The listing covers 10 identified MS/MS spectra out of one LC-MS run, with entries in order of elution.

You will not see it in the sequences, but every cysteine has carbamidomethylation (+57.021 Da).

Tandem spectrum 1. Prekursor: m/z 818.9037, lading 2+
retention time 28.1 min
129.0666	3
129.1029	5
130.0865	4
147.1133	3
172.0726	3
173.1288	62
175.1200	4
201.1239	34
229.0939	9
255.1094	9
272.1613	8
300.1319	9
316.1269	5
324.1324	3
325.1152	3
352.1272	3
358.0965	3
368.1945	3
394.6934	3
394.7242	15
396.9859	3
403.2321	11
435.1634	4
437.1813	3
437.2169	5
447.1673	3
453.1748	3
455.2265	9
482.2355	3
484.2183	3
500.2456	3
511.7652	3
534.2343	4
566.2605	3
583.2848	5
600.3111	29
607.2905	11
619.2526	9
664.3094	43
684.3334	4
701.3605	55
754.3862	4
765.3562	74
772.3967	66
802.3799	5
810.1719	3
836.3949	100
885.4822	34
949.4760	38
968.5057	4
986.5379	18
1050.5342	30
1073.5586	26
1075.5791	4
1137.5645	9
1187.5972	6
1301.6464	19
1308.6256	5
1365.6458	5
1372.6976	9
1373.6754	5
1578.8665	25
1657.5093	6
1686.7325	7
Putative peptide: SIAGGNSTLATGGM(+15.99)NAAK
Posterior probability: 0.99
Runners-up: nothing close
Theoretical neutral mass: 1635.7886 Da; Precursor mass error: +2.6 ppm; Share of listed intensity explained: 79%; Cleavages seen: 12 of 17; Neutral mass: 1635.793 Da
Matched peaks: 129.0666 [int. AG], 129.1029 [y1-H2O], 130.0865 [y1-NH3], 147.1133 [y1], 172.0726 [int. GN], 173.1288 [a2], 201.1239 [b2], 229.0939 [int. GGN], 272.1613 [b3], 300.1319 [int. AGGN], 316.1269 [int. GGNS], 368.1945 [b5-H2O], 403.2321 [y4], 482.2355 [b6-H2O], 500.2456 [b6], 600.3111 [y7-CH4SO], 607.2905 [y6], 664.3094 [y7], 701.3605 [y8-CH4SO], 765.3562 [y8], 772.3967 [y9-CH4SO], 836.3949 [y9], 885.4822 [y10-CH4SO], 949.4760 [y10], 1050.5342 [y11], 1073.5586 [y12-CH4SO], 1137.5645 [y12], 1187.5972 [y13-CH4SO], 1301.6464 [y15-CH4SO], 1308.6256 [y14], 1365.6458 [y15]

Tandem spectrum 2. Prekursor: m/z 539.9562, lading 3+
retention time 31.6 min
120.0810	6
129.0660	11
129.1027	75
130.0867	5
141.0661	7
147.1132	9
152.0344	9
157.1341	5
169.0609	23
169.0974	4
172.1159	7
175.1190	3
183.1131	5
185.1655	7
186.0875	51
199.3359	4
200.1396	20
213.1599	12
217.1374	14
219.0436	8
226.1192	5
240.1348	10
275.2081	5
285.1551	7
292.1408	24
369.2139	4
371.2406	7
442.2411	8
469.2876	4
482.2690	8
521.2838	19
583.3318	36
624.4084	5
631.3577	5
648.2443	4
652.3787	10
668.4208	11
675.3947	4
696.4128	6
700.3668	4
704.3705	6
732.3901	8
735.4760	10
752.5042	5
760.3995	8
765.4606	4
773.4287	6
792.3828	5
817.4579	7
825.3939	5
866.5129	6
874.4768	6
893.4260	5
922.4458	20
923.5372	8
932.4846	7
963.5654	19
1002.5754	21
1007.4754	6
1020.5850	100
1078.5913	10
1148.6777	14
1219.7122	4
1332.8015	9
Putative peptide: RQLANLPCQFDKK
Posterior probability: 0.90
Runners-up: nothing close
Theoretical neutral mass: 1616.8457 Da; Precursor mass error: +0.7 ppm; Share of listed intensity explained: 24%; Cleavages seen: 6 of 12; Neutral mass: 1616.847 Da
Matched peaks: 120.0810 [immonium F], 129.1027 [y1-H2O], 130.0867 [y1-NH3], 147.1132 [y1], 275.2081 [y2], 469.2876 [b4], 583.3318 [b5], 668.4208 [a6], 696.4128 [b6], 825.3939 [y6], 922.4458 [y7]

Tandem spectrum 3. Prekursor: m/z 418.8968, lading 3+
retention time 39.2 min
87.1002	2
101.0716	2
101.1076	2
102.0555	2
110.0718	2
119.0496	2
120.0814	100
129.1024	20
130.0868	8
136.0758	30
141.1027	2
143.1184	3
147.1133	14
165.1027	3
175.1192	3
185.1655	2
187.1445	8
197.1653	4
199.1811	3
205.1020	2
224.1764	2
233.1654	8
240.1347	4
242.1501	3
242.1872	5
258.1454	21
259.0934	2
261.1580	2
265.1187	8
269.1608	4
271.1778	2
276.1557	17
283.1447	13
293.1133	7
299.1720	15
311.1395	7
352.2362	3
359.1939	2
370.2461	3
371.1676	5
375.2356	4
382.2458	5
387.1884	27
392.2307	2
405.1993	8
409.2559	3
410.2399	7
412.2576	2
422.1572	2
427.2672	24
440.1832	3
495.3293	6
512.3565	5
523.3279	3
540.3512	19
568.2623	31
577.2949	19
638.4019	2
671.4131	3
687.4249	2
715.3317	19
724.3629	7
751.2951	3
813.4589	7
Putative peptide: KLQGLFYEEK
Posterior probability: 0.99
Runners-up: nothing close
Theoretical neutral mass: 1253.6656 Da; Precursor mass error: +2.4 ppm; Share of listed intensity explained: 80%; Cleavages seen: 8 of 9; Neutral mass: 1253.669 Da
Matched peaks: 101.0716 [immonium Q], 101.1076 [a1], 102.0555 [immonium E], 120.0814 [immonium F], 129.1024 [y1-H2O], 130.0868 [y1-NH3], 136.0758 [immonium Y], 147.1133 [y1], 224.1764 [b2-H2O], 233.1654 [int. LF-CO], 242.1501 [int. LQ], 242.1872 [b2], 258.1454 [y2-H2O], 259.0934 [int. EE], 261.1580 [int. LF], 265.1187 [int. YE-CO], 276.1557 [y2], 283.1447 [int. FY-CO], 293.1133 [int. YE], 299.1720 [int. LQG], 311.1395 [int. FY], 352.2362 [b3-H2O], 370.2461 [b3], 387.1884 [y3-H2O], 405.1993 [y3], 409.2559 [b4-H2O], 410.2399 [b4-NH3], 412.2576 [int. LQGL], 422.1572 [int. YEE], 427.2672 [b4], 440.1832 [int. FYE], 512.3565 [a5], 523.3279 [b5-NH3], 540.3512 [b5], 568.2623 [y4], 687.4249 [b6], 715.3317 [y5]

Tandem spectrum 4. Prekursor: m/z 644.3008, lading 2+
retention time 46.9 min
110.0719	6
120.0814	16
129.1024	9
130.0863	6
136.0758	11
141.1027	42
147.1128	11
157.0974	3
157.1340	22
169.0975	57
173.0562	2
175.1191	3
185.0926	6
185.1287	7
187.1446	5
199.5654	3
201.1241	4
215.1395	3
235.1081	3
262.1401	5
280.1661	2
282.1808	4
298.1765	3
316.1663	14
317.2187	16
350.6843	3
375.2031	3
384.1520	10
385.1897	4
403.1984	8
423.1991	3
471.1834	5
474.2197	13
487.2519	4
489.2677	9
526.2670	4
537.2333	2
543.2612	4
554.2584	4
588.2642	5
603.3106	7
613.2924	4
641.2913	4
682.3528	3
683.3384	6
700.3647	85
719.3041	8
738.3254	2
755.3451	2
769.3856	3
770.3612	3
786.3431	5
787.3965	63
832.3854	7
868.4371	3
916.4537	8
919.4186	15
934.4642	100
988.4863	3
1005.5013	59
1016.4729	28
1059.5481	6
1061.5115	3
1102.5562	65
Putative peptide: DGVPSIMNPDDK
Posterior probability: 0.90
Runners-up: nothing close
Theoretical neutral mass: 1286.5813 Da; Precursor mass error: +4.5 ppm; Share of listed intensity explained: 13%; Cleavages seen: 9 of 11; Neutral mass: 1286.587 Da
Matched peaks: 129.1024 [y1-H2O], 130.0863 [y1-NH3], 147.1128 [y1], 173.0562 [b2], 262.1401 [y2], 474.2197 [y4], 588.2642 [y5], 719.3041 [y6], 832.3854 [y7], 919.4186 [y8], 1016.4729 [y9]

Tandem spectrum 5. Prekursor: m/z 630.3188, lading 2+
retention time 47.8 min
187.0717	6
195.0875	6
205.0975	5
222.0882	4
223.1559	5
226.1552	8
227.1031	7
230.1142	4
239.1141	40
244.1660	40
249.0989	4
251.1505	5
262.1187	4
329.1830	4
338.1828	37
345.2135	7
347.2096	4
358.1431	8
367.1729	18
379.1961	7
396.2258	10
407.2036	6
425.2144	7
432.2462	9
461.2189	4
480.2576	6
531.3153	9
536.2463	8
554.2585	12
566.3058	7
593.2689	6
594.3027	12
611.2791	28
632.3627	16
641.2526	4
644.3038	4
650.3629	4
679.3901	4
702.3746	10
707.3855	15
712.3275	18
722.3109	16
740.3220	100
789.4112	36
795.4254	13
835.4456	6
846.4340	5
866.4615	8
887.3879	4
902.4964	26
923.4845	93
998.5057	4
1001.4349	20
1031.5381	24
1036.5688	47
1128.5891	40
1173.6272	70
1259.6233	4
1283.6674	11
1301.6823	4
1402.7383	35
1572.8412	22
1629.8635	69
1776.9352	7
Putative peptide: MPEISGEEVLR
Posterior probability: 0.90
Runners-up: nothing close
Theoretical neutral mass: 1258.6227 Da; Precursor mass error: +0.2 ppm; Share of listed intensity explained: 14%; Cleavages seen: 5 of 10; Neutral mass: 1258.623 Da
Matched peaks: 358.1431 [b3], 702.3746 [y6], 789.4112 [y7], 902.4964 [y8], 1031.5381 [y9], 1128.5891 [y10], 1259.6233 [prec]
Looks chimeric with: THVSEGEFGGITQHIGAYTVSTPK, 4+, precursor 629.82. Ions: 239.1141 [b2], 244.1660 [y2], 338.1828 [b3], 345.2135 [y3], 425.2144 [b4], 432.2462 [y4], 531.3153 [y5], 554.2585 [b5], 611.2791 [b6], 632.3627 [y6], 740.3220 [b7], 795.4254 [y7], 866.4615 [y8], 887.3879 [b8], 923.4845 [y9], 1001.4349 [b10], 1036.5688 [y10], 1173.6272 [y11], 1301.6823 [y12], 1402.7383 [y13], 1572.8412 [y15], 1629.8635 [y16], 1776.9352 [y17]

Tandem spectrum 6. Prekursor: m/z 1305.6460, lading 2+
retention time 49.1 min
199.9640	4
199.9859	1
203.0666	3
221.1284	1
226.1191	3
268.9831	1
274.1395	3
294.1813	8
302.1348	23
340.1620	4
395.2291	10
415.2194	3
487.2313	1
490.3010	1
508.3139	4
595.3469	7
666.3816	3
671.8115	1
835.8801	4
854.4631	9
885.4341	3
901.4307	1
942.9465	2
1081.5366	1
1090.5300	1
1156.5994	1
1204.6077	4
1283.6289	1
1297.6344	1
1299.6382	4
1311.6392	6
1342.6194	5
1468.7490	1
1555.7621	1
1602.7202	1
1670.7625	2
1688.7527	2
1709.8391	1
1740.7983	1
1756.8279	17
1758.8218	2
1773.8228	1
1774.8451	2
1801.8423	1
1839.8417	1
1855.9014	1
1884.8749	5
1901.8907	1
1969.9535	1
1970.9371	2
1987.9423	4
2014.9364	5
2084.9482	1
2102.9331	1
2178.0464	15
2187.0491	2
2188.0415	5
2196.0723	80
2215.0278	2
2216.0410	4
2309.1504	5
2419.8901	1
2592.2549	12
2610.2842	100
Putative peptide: SDVLPQNFQNRPASSDSTASLTFK
Posterior probability: 0.99
Runners-up: nothing close
Theoretical neutral mass: 2609.2722 Da; Precursor mass error: +2.0 ppm; Share of listed intensity explained: 79%; Cleavages seen: 12 of 23; Neutral mass: 2609.277 Da
Matched peaks: 203.0666 [b2], 226.1191 [int. PQ], 274.1395 [a3], 294.1813 [y2], 302.1348 [b3], 340.1620 [int. PQN], 395.2291 [y3], 415.2194 [b4], 487.2313 [int. PQNF], 490.3010 [y4-H2O], 508.3139 [y4], 595.3469 [y5], 666.3816 [y6], 854.4631 [y8], 901.4307 [b8], 1204.6077 [y22++], 1299.6382 [b11], 1311.6392 [y13], 1709.8391 [y16], 1756.8279 [b16], 1970.9371 [y18], 2084.9482 [b20-H2O], 2178.0464 [y20-H2O], 2196.0723 [y20], 2216.0410 [b21], 2309.1504 [y21], 2610.2842 [prec]

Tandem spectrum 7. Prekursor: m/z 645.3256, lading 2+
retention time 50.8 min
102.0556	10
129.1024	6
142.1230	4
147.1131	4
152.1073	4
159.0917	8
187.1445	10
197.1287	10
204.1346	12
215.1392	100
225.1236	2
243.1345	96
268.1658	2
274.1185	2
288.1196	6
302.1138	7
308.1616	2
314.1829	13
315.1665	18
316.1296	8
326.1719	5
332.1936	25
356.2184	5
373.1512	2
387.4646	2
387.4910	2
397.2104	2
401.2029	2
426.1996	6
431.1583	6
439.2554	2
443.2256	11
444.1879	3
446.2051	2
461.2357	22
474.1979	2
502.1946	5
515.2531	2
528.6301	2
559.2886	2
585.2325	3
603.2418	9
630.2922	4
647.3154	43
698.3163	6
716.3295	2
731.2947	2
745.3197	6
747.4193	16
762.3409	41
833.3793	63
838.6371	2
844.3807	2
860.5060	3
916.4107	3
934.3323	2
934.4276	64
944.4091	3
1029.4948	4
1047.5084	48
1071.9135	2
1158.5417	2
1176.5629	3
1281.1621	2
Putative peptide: LELTADWEQGK
Posterior probability: 0.99
Runners-up: nothing close
Theoretical neutral mass: 1288.6299 Da; Precursor mass error: +5.2 ppm; Share of listed intensity explained: 86%; Cleavages seen: 10 of 10; Neutral mass: 1288.637 Da
Matched peaks: 102.0556 [immonium E], 129.1024 [y1-H2O], 147.1131 [y1], 159.0917 [immonium W], 204.1346 [y2], 215.1392 [a2], 225.1236 [b2-H2O], 243.1345 [b2], 274.1185 [int. DW-CO], 288.1196 [int. TAD], 302.1138 [int. DW], 314.1829 [y3-H2O], 315.1665 [y3-NH3], 316.1296 [int. WE], 332.1936 [y3], 356.2184 [b3], 373.1512 [int. ADW], 401.2029 [int. LTAD], 431.1583 [int. DWE], 439.2554 [b4-H2O], 443.2256 [y4-H2O], 444.1879 [int. WEQ], 461.2357 [y4], 474.1979 [int. TADW], 502.1946 [int. ADWE], 515.2531 [y9-H2O++], 630.2922 [y5-NH3], 647.3154 [y5], 745.3197 [y6-NH3], 762.3409 [y6], 833.3793 [y7], 916.4107 [y8-H2O], 934.4276 [y8], 1029.4948 [y9-H2O], 1047.5084 [y9], 1158.5417 [y10-H2O], 1176.5629 [y10]

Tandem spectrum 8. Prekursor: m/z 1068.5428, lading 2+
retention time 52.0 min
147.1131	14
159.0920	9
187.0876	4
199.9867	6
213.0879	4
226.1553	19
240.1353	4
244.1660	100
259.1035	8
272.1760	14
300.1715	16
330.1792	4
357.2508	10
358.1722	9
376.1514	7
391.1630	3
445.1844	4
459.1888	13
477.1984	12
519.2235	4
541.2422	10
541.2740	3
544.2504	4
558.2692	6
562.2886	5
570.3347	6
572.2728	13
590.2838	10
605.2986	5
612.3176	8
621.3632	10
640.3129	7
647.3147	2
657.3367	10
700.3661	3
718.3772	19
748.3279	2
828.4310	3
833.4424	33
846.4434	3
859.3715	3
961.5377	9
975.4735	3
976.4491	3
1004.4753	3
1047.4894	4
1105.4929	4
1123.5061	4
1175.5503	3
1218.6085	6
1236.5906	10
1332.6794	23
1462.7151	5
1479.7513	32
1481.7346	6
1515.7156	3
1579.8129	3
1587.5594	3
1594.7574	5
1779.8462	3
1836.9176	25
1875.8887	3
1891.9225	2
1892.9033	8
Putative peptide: IWSGNVFNEQKPDYTIPK
Posterior probability: 0.99
Runners-up: nothing close
Theoretical neutral mass: 2135.0688 Da; Precursor mass error: +1.1 ppm; Share of listed intensity explained: 75%; Cleavages seen: 11 of 17; Neutral mass: 2135.071 Da
Matched peaks: 147.1131 [y1], 159.0920 [immonium W], 213.0879 [int. PD], 226.1553 [y2-H2O], 244.1660 [y2], 259.1035 [int. SGN], 272.1760 [a2], 300.1715 [b2], 357.2508 [y3], 358.1722 [int. SGNV], 376.1514 [int. PDY], 391.1630 [int. FNE], 445.1844 [int. WSGN], 477.1984 [int. PDYT], 519.2235 [int. FNEQ], 541.2422 [b5-NH3], 558.2692 [b5], 590.2838 [int. PDYTI], 621.3632 [y5], 640.3129 [b6-NH3], 657.3367 [b6], 718.3772 [y6-H2O], 833.4424 [y7], 961.5377 [y8], 1047.4894 [b9], 1175.5503 [b10], 1332.6794 [y11], 1462.7151 [y12-NH3], 1479.7513 [y12], 1515.7156 [b13], 1779.8462 [b15], 1836.9176 [y16], 1875.8887 [b16-NH3]

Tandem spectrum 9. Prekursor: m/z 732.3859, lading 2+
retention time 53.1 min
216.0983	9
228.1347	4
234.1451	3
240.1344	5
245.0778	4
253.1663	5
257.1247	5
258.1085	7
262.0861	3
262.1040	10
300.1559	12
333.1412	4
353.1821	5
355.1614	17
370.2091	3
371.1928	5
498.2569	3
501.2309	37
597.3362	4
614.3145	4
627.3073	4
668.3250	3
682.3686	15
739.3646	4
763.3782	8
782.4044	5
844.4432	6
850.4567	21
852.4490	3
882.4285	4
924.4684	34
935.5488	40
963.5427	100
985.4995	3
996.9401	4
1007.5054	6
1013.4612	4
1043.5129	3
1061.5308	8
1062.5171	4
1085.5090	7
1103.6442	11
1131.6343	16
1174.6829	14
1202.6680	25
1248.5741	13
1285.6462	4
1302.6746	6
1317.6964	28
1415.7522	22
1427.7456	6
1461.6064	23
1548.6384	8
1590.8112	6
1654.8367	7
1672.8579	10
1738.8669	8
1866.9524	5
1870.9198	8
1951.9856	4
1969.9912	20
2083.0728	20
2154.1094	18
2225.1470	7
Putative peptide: IRPWEPALPAADQ
Posterior probability: 0.99
Runners-up: nothing close
Theoretical neutral mass: 1462.7569 Da; Precursor mass error: +0.3 ppm; Share of listed intensity explained: 49%; Cleavages seen: 6 of 12; Neutral mass: 1462.757 Da
Matched peaks: 240.1344 [int. PAA], 245.0778 [y2-NH3], 253.1663 [b2-NH3], 258.1085 [int. AAD], 262.1040 [y2], 333.1412 [y3], 355.1614 [int. PAAD], 501.2309 [y5], 614.3145 [y6], 668.3250 [y7-NH3], 682.3686 [b5], 782.4044 [y8], 850.4567 [b7], 935.5488 [a8], 963.5427 [b8], 1103.6442 [a10], 1131.6343 [b10], 1202.6680 [b11], 1317.6964 [b12]

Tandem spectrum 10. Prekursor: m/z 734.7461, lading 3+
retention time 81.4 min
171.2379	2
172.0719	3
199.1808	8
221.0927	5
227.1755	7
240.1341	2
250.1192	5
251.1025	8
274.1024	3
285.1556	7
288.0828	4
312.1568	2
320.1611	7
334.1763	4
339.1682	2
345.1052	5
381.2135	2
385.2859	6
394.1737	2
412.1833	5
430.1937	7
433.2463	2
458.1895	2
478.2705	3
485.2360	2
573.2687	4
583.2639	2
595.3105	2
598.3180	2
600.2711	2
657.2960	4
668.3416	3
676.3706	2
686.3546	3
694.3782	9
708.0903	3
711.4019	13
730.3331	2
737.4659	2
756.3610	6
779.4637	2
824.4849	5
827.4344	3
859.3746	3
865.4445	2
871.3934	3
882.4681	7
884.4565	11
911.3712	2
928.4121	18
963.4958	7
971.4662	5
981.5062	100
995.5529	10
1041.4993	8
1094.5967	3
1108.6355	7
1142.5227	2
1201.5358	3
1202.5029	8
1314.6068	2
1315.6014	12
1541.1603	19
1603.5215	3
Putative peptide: LLAEANVIGNLLPGTTFSLMK
Posterior probability: 0.90
Runners-up: nothing close
Theoretical neutral mass: 2201.2130 Da; Precursor mass error: +1.6 ppm; Share of listed intensity explained: 48%; Cleavages seen: 9 of 20; Neutral mass: 2201.216 Da
Matched peaks: 172.0719 [int. GN], 199.1808 [a2], 227.1755 [b2], 285.1556 [int. ANV], 478.2705 [y4], 595.3105 [b6-NH3], 694.3782 [b7-NH3], 711.4019 [b7], 824.4849 [b8], 827.4344 [y7], 884.4565 [y8], 963.4958 [y9-H2O], 981.5062 [y9], 995.5529 [b10], 1094.5967 [y10], 1108.6355 [b11]

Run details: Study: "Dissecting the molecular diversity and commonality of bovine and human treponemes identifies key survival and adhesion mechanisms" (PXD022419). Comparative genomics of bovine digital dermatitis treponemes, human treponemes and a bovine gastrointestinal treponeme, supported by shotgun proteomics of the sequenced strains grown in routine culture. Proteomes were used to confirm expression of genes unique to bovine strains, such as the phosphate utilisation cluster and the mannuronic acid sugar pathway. The sample: organism: Treponema phagedenis; material: cell pellet. Protein cleavage by trypsin. The mass spectrometer was Q Exactive.